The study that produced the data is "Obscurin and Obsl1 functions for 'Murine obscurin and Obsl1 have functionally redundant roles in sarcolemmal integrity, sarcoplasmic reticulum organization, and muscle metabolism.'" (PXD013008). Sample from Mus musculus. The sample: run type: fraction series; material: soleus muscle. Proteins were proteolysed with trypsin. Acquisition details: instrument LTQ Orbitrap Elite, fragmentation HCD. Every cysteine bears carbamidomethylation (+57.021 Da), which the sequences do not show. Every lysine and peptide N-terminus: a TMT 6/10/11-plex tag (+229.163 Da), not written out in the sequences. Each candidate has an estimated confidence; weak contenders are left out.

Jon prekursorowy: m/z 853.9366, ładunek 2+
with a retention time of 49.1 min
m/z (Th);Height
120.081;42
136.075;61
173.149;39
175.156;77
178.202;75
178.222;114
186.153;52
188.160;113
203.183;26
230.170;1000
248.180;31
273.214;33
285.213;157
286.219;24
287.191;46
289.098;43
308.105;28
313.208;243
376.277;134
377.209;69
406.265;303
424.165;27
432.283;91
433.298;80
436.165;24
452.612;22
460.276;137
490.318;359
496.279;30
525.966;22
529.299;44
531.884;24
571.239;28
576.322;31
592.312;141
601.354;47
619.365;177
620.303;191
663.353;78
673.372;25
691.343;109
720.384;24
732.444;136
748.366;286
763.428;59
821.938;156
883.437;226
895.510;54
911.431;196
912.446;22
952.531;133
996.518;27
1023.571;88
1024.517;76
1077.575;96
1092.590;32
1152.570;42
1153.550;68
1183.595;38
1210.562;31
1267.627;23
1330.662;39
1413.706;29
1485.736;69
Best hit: M(ox)FCAGYLEGGK (confidence 0.99)
Monoisotopic mass: 1705.8573 Da | Share of listed intensity explained: 62% | Bonds covered: 10 of 10 | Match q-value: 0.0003 | Protein: Serine protease 1 (PRSS1, P00760) | Position in protein: 183-193 | Species: Bos taurus | Residues whose order the peaks leave open: none
Explained peaks:
imm F	120.08
imm Y	136.08
intact tag	230.17
CAG internal	289.10
y1	376.28
b1	377.21
y2	433.30
FCAG internal	436.17
b2-CH4SO	460.28
y3	490.32
a2	496.28
y9++	592.31
y4-H2O	601.35
y4	619.37
b3-CH4SO	620.30
b4-CH4SO	691.34
y5	732.44
b5-CH4SO	748.37
p-CH4SO++	821.94
y6	895.51
b6-CH4SO	911.43
y7	952.53
y8	1023.57
b7-CH4SO	1024.52
b8-CH4SO	1153.55
y9	1183.60
y10	1330.66